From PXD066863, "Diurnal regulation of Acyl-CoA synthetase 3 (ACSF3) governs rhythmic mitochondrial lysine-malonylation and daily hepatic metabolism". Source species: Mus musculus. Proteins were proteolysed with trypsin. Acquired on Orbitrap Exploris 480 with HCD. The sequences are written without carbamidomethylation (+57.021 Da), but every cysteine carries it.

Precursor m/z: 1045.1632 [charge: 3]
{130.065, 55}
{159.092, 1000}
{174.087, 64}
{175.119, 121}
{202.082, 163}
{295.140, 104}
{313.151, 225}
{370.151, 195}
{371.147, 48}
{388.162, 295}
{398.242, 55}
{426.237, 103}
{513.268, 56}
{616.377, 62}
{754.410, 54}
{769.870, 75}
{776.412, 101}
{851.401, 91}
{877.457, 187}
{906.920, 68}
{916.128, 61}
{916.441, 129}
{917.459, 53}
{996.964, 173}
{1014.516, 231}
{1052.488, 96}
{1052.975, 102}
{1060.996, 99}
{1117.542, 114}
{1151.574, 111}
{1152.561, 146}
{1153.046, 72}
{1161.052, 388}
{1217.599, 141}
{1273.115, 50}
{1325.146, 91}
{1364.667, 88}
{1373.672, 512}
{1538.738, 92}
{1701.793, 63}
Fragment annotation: 175.119 y1 +R; 616.377 y6; 776.412 y7 +C; 877.457 y8 +T; 1014.516 y9 +H; 1151.574 y10 +H; 1538.738 y14; 769.870 y14^2; 1701.793 y15 +Y; 851.401 y15^2; 996.964 y17^2 +YQ; 1060.996 y18^2 +Q; 1117.542 y19^2 +L; 1161.052 y20^2 +S; 1217.599 y21^2 +I; 1325.146 y23^2 +SQ; 1373.672 y24^2 +P; 202.082 b2 +NS; 388.162 b3 +W; 906.920 y16-NH3^2; 1052.488 y18-NH3^2; 1273.115 y22-NH3^2; 1364.667 y24-H2O^2; 370.151 b3-H2O; 174.087 a2; 295.140 internal PSQ-H2O; 313.151 internal PSQ; 426.237 internal PSQI; 513.268 internal PSQIS; 159.092 imm. W
Peptide candidates:
1. NSWPSQISLQYQYGGSWHHTCGGTLIR	99%
Modified residues: only the fixed ones; Error: +1.7 ppm; Matched intensity: 87%; Bonds covered: 16 of 26; Protein: Chymotrypsin-like elastase family member 1 (Cela1, Q91X79); Precursor neutral mass: 3132.468 Da; Residues the ladder does not order: N1-S2, S5-Q6, Y11-Q12, G14-W17, G22-I26